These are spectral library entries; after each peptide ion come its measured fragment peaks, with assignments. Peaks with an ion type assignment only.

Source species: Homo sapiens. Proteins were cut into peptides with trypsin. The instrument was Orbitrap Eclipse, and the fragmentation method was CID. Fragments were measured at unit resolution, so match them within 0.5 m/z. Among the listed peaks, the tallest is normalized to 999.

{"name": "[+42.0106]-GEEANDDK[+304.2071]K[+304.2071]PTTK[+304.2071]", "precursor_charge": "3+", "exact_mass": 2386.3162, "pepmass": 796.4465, "ions": [
  {"productMz": 451.3, "y": 91, "annotation": "y1"},
  {"productMz": 539.0, "y": 798, "annotation": "y6³⁺"},
  {"productMz": 552.4, "y": 70, "annotation": "y2"},
  {"productMz": 577.4, "y": 636, "annotation": "y7³⁺"},
  {"productMz": 591.9, "y": 113, "annotation": "y5²⁺"},
  {"productMz": 677.4, "y": 205, "annotation": "y10³⁺"},
  {"productMz": 720.5, "y": 167, "annotation": "y11³⁺"},
  {"productMz": 750.4, "y": 834, "annotation": "y4"},
  {"productMz": 751.4, "y": 236, "annotation": "y4+i"},
  {"productMz": 763.6, "y": 308, "annotation": "y12³⁺"},
  {"productMz": 808.1, "y": 65, "annotation": "y6²⁺"},
  {"productMz": 819.5, "y": 999, "annotation": "b9²⁺"},
  {"productMz": 865.8, "y": 82, "annotation": "y7²⁺"},
  {"productMz": 918.5, "y": 71, "annotation": "b11²⁺"},
  {"productMz": 923.2, "y": 58, "annotation": "y8²⁺"},
  {"productMz": 1205.4, "y": 115, "annotation": "b8"},
  {"productMz": 1206.5, "y": 55, "annotation": "b8+i"}
]}
Match probability: 99%